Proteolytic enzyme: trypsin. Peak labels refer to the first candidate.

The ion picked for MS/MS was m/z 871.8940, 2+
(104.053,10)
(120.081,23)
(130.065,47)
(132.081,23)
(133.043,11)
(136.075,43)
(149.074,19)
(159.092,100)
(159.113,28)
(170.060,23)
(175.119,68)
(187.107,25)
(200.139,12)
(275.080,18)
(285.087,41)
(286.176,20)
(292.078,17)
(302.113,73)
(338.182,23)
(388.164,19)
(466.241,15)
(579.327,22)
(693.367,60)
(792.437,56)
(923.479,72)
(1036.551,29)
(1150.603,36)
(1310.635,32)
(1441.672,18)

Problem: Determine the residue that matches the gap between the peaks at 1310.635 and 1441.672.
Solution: The observed gap, 131.037, agrees with the residue mass of methionine (M), 131.040.

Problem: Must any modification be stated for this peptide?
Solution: Yes (carbamidomethylation on C4).

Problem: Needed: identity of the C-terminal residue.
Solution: R (arginine).

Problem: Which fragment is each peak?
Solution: 175.119 is y(1), 338.182 is y(2), 466.241 is y(3), 579.327 is y(4), 693.367 is y(5), 792.437 is y(6), 923.479 is y(7), 1036.551 is y(8), 1150.603 is y(9), 1310.635 is y(10), 1441.672 is y(11), 302.113 is b(2), 275.080 is C(+57.02)N internal, 292.078 is MC(+57.02) internal, 388.164 is C(+57.02)NL internal, 104.053 is immonium M, 133.043 is immonium C(cam), 136.075 is immonium Y, 159.092 is immonium W

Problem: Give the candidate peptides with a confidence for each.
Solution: WDMC(+57.02)NLMVNLQYR - very strong

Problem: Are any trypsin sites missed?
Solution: No.